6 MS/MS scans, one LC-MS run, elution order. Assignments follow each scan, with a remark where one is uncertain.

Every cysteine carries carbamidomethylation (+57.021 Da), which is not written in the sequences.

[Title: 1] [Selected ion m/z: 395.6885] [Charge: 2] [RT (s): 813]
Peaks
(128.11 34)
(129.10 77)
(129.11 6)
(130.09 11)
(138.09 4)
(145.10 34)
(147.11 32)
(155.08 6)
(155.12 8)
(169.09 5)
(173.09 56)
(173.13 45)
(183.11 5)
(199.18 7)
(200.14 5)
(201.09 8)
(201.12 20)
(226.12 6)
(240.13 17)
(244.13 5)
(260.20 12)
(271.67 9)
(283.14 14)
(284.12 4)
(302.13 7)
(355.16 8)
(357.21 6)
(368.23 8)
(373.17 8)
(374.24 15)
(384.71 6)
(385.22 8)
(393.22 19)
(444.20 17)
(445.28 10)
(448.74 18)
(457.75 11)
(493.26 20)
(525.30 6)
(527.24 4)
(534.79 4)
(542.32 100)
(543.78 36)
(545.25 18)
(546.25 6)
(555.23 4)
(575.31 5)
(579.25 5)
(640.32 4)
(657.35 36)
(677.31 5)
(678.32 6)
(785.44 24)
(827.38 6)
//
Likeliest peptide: unknown

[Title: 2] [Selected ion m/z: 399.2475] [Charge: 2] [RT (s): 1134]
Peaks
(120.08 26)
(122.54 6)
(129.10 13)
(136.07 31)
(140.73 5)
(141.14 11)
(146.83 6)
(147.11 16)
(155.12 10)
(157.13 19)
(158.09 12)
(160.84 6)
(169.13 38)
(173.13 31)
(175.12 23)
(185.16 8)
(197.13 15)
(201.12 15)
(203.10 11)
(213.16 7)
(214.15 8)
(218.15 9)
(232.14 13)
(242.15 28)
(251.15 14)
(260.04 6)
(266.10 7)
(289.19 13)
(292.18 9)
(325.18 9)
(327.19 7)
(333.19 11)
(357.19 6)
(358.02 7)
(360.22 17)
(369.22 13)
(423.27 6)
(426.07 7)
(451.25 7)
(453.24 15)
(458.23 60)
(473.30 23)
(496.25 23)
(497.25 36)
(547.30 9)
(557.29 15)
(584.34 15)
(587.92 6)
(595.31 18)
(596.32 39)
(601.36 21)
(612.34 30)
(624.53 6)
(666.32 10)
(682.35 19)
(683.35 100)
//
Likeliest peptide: VPGALAAAK
Confidence in the match: high
Chemical formula: C36H64N10O10
Matched intensity: 24%
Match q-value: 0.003
Identified fragments: 129.10 = y1-H2O; 147.11 = y1; 169.13 = a2; 197.13 = b2; 201.12 = y2-NH3; 218.15 = y2; 242.15 = int. GAL; 289.19 = y3; 325.18 = b4; 360.22 = y4; 473.30 = y5; 584.34 = y7-NH3; 601.36 = y7

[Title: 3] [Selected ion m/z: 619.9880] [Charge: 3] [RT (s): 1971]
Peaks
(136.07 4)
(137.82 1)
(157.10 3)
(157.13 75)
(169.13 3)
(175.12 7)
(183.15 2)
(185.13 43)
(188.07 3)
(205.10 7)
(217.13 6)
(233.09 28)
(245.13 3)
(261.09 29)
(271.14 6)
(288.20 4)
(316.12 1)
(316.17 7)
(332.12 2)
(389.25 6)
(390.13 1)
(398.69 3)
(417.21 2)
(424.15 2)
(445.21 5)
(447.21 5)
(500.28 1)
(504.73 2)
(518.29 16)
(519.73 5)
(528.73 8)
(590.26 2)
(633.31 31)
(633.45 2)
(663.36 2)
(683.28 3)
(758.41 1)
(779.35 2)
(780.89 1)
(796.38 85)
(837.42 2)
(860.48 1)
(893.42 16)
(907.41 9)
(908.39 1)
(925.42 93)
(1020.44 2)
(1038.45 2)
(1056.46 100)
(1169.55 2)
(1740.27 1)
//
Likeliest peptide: none found

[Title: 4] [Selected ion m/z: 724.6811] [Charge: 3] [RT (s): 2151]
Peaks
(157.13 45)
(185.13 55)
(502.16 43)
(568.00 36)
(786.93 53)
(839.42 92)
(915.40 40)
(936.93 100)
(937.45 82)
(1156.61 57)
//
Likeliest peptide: IADPEHDHTGFLTEYVATR
Confidence in the match: moderate
Identified fragments: 157.13 = a2; 185.13 = b2; 839.42 = y7; 915.40 = b8; 936.93 = y16^2+; 1156.61 = y10

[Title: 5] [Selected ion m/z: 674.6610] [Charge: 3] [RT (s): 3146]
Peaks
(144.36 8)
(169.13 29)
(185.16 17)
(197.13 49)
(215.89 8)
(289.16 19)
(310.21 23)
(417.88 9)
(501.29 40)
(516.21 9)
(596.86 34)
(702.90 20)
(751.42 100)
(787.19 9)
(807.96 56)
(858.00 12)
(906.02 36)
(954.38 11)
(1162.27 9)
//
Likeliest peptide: unknown

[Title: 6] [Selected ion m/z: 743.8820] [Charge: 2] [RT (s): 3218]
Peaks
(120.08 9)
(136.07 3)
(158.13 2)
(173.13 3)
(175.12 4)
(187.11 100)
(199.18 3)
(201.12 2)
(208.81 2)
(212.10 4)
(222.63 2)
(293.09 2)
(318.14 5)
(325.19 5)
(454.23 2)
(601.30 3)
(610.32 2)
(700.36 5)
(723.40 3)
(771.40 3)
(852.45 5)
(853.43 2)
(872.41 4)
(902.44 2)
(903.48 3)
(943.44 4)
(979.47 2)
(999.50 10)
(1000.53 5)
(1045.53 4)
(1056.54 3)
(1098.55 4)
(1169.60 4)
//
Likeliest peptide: unidentified

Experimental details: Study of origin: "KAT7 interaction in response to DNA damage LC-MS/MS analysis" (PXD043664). Sampled organism(s): Homo sapiens. The study asks which proteins bind the acetyltransferase KAT7 when cells face DNA damage. HCT116 cells were left untreated or treated with etoposide, and KAT7 with its partners was immunoprecipitated with a KAT7-specific antibody and analysed by LC-MS/MS. Experimental condition: strain: HCT116; material: cells, KAT7 immunoprecipitate; extract: anti-KAT7 immunoprecipitation. The protease used was trypsin. Spectra were recorded on Orbitrap Exploris 480 using HCD fragmentation.